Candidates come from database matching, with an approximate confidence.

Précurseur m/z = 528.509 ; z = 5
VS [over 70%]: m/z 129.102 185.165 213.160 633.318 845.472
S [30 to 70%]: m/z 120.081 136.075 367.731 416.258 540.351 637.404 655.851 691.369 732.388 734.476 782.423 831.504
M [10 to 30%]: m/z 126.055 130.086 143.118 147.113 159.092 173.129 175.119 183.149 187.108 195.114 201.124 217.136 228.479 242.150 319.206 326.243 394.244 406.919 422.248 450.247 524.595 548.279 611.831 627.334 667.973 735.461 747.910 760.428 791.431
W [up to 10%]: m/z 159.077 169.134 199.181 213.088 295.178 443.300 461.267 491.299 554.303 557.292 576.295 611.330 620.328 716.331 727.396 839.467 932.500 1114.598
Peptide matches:
1. GALAHPGRPPPTSAALSLLPPPPPAKK	high, 99%
Monoisotopic mass: 2637.5119 Da
Matched intensity: 43%
Backbone bonds with an ion: 14 of 26
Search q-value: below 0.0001
From protein: Isoform 3 of Protein Wiz (WIZ, O95785-3)
Taxon: Homo sapiens
Residues the ladder does not order: G1-L3, A4-H5, P6-R8, P9-S13, P24-K26
Peak assignments: y1-H2O = 129.10, y1-NH3 = 130.09, y1 = 147.11, b3 = 242.15, b4-H2O = 295.18, y6++ = 319.21, y7++ = 367.73, int. PPAK = 394.24, y8++ = 416.26, a5 = 422.25, y4 = 443.30, b5 = 450.25, int. PPPAK = 491.30, y5 = 540.35, b13-H2O++ = 611.33, b13-H2O++ 13C = 611.83, b13++ = 620.33, y6 = 637.40, b14++ = 655.85, b15++ = 691.37, b16++ = 747.91, b8 = 760.43, b17-H2O++ = 782.42, b17++ = 791.43, y8 = 831.50, b9-H2O = 839.47
Another precursor seems to contribute: LVLVGDASVGK (2+, m/z 529.32): b2 = 213.16, b3 = 326.24, y6 = 576.30, y7 = 633.32, y8 = 732.39, y9 = 845.47

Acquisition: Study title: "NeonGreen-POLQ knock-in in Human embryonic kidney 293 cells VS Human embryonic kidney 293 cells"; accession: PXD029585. The sample was taken from Homo sapiens. Experimental condition: strain: HEK-293T; material: nuclear extract; extract: mNeonGreen-Trap immunoprecipitation. Protease used: trypsin. Precursors were fragmented using HCD; instrument: Orbitrap Exploris 480.